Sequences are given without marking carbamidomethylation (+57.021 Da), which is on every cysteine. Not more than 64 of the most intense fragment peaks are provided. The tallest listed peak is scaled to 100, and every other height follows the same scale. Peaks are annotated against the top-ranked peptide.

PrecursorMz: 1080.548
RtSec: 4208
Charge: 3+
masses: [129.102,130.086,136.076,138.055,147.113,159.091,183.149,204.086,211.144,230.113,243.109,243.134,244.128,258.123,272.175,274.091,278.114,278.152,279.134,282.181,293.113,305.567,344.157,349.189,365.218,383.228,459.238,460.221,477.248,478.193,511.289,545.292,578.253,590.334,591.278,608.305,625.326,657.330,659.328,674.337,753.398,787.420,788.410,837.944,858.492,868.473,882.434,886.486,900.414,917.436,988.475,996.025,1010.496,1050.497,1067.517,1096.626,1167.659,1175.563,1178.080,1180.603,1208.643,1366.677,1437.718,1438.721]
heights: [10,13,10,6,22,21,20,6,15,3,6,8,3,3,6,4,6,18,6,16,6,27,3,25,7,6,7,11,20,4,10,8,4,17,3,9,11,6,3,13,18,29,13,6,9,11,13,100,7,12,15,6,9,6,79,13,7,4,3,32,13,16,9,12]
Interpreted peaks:
y1-H2O	129.102
y1-NH3	130.086
immonium Y	136.076
y1	147.113
immonium W	159.091
int PI-CO	183.149
int PI	211.144
int TQ	230.113
int QN	243.109
int LE	243.134
b2	244.128
int AW	258.123
int NY	278.114
y2	278.152
int PIA	282.181
int YE	293.113
int TQN	344.157
y3	349.189
int PIAT	383.228
y4-H2O	459.238
y4-NH3	460.221
y4	477.248
int NYEA	478.193
int PIATQ	511.289
b5	545.292
y5	590.334
int PIATQN	625.326
b6	674.337
y6	753.398
b7	787.420
a8	858.492
b8-H2O	868.473
y7	882.434
b8	886.486
y8	1010.496
y9-NH3	1050.497
y9	1067.517
b10	1096.626
b11	1167.659
y10	1180.603
y11	1366.677
y12	1437.718
y12 isotope	1438.721
What it could be:
- KDSTLELVPIATQNYEAWLGQEYLQAMK, probability 0.99
Modified residues: none | Formula: C146H227N35O46S | Calculated mass: 3238.6220 Da | Share of listed intensity explained: 80% | Bond coverage: 19 of 27 | Protein: Melanotransferrin (Meltf, Q9R0R1) | Taxon: Mus musculus | Measured neutral mass: 3238.622 Da | Peptide ends: one end was not made by the enzyme

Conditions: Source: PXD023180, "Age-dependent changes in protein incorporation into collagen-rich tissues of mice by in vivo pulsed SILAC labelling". The origin of the sample is Mus musculus. Conditions of this sample: treatment: pulsed SILAC heavy lysine diet. Proteins were digested with trypsin. Fragmentation technique: HCD.